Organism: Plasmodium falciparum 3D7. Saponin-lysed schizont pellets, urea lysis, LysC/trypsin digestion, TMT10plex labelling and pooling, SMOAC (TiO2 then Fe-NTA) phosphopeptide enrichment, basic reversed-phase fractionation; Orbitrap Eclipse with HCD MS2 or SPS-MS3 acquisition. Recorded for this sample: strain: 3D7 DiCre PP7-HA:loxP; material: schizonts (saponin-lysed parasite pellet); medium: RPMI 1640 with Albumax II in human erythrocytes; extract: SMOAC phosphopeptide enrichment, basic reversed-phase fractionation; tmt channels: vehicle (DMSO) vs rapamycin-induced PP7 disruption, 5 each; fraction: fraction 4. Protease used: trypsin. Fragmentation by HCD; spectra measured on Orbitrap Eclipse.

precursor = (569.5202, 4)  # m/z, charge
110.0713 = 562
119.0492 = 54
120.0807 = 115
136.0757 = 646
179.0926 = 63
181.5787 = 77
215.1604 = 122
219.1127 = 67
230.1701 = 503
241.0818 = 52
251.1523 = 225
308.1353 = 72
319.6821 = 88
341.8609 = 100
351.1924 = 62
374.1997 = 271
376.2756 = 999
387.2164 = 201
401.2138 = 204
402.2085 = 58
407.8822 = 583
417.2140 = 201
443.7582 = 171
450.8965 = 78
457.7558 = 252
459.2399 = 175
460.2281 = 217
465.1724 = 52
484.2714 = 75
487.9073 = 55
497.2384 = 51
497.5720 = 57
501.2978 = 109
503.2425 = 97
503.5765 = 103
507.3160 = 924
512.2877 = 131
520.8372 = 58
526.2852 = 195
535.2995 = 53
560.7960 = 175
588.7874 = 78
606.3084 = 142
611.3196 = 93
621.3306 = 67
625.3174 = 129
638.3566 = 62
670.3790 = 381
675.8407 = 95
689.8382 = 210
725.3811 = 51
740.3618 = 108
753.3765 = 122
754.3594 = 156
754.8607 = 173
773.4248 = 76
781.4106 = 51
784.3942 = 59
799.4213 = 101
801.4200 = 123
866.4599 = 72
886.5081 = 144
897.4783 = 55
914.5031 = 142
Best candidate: [TMT6plex]-RDHYIHS[Phospho]EEEYMK[TMT6plex]
Confidence: 99%
Next best: none
PTMs: a TMT 6/10/11-plex tag on the N-terminus, phosphorylation on S7 and a TMT 6/10/11-plex tag on K13; Monoisotopic mass: 2274.0546 Da; Intensity explained: 63%; Bond coverage: 9 of 12; Organism: Plasmodium falciparum; Residues the ladder does not order: R1-D2, S7-E9
Peak labels: H immonium at 110.07 | Y immonium at 136.08 | cleaved tag at 230.17 | b2²⁺ at 251.15 | b3²⁺ at 319.68 | b6³⁺ at 351.19 | y1 at 376.28 | b4²⁺ at 401.21 | b5²⁺ at 457.76 | b2-NH3 at 484.27 | b2 at 501.30 | y2 at 507.32 | b6²⁺ at 526.29 | b7-H3PO4²⁺ at 560.80 | b3-NH3 at 621.33 | b8-H3PO4²⁺ at 625.32 | b3 at 638.36 | y3 at 670.38 | b9-H3PO4²⁺ at 689.84 | b10-H3PO4²⁺ at 754.36 | b10-H3PO4²⁺ 13C at 754.86 | a4 at 773.42 | y4-H2O at 781.41 | b4-NH3 at 784.39 | y4 at 799.42 | b4 at 801.42 | a5 at 886.51 | b5-NH3 at 897.48 | b5 at 914.50